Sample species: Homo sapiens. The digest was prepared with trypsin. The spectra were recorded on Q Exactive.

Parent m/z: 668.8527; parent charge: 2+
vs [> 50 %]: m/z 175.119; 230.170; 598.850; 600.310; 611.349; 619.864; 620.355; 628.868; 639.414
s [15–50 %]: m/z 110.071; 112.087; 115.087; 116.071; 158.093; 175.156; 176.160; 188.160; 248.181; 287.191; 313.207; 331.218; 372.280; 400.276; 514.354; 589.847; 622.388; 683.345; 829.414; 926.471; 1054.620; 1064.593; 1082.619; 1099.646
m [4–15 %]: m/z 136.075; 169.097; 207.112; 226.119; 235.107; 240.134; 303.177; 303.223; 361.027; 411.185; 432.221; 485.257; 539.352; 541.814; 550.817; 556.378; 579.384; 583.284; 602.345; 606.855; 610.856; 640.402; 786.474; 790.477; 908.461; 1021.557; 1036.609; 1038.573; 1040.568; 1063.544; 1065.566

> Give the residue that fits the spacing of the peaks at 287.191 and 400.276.
Difference 113.085, in line with leucine or isoleucine (L/I) (residue mass 113.084).

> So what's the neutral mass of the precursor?
Taking the proton mass 1.00728 off the m/z and then multiplying by 2 gives 1335.691 Da.

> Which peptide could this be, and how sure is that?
{"[TMT6plex]-GLRT[Phospho]PAAGER": "99%"}

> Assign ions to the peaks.
175.119 -> y1 | 432.221 -> y4 | 600.310 -> y6 | 287.191 -> b1 | 400.276 -> b2 | 556.378 -> b3 | 158.093 -> y1-NH3 | 583.284 -> y6-NH3 | 683.345 -> y7-H3PO4 | 539.352 -> b3-NH3 | 639.414 -> b4-H3PO4 | 372.280 -> a2 | 619.864 -> prec-H3PO4++ | 240.134 -> int PAA | 112.087 -> Imm-R-NH3 | 230.170 -> whole tag